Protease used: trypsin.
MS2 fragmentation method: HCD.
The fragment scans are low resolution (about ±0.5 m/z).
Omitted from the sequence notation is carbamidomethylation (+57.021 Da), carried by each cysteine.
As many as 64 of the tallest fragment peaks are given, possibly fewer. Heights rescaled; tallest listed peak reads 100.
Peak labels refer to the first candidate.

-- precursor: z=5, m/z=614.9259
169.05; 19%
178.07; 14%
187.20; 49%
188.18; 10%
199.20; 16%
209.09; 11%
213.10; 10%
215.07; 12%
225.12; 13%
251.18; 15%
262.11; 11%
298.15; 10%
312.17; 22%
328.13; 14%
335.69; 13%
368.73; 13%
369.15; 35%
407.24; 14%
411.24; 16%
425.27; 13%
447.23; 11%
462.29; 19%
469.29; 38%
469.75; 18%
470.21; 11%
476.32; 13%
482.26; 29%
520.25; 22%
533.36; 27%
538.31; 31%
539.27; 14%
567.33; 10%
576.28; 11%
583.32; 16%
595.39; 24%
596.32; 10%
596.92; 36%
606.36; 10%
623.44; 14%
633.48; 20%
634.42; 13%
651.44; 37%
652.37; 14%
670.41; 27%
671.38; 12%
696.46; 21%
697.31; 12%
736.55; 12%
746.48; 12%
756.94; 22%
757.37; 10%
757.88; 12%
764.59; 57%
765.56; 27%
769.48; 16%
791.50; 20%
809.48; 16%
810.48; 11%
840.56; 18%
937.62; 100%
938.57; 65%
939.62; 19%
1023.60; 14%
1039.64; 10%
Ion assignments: a2+ at 199.20, y2+ at 262.11, y6++ at 335.69, y4+ at 462.29, y9++ at 469.29, y5+ at 533.36, b5+ at 538.31, b5+ M+1 at 539.27, b6+ at 651.44, y6+ at 670.41, y6+ M+1 at 671.38, a7+ at 736.55, b7-H2O+ at 746.48, y14++ at 756.94, b7+ at 764.59, b7+ M+1 at 765.56, y7+ at 769.48, y8+ at 840.56, y9+ at 937.62, y9+ M+1 at 938.57
Peptide: LLSHSLLVTLACHLPN[+0.9840]DFTPAVHASLDK (confidence 65%)